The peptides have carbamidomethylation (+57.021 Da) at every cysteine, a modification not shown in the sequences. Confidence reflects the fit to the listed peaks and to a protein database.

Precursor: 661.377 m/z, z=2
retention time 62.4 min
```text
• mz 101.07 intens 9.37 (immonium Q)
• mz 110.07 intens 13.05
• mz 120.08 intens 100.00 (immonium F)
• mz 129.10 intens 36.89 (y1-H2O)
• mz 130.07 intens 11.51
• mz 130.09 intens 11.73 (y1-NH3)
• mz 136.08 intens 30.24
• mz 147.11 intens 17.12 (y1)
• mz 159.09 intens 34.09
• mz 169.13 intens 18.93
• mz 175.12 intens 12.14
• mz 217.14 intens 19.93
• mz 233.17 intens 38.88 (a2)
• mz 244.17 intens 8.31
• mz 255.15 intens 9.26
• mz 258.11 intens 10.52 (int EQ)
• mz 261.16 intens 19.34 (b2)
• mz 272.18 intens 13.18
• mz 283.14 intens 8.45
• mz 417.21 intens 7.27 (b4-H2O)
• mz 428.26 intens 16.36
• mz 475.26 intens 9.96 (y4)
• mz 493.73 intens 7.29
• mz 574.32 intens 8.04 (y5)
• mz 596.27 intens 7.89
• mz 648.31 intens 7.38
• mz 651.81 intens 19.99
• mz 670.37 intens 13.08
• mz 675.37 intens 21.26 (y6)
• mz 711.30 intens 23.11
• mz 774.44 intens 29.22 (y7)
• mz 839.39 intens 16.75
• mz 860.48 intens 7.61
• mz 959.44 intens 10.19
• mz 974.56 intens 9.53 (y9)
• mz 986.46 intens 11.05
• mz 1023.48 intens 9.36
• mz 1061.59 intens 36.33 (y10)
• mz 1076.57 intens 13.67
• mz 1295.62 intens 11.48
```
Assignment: LFSSIVTVAEQK
Match probability: 99%
Mods: none; Chemical formula: C60H100N14O19; Theoretical neutral mass: 1320.7289 Da; Cleavages seen: 7 of 11; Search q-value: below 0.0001; Source protein: tRNA-dihydrouridine(20) synthase [NAD(P)+]-like (DUS2, Q9NX74); Measured neutral mass: 1320.739 Da; Stretches of unproven order: L1-F2, S4-I5, A9-Q11

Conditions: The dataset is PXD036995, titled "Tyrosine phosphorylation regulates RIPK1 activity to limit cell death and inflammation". Organism: Homo sapiens. Experimental condition: strain: HEK293T; material: cells; genotype: overexpression of Flag-tagged human RIPK1; treatment: anti-Flag pull-down of Flag-RIPK1; extract: anti-Flag immunoprecipitate, in-gel tryptic digest. Proteolysis: trypsin. Note that the data were acquired on Orbitrap Fusion with HCD fragmentation.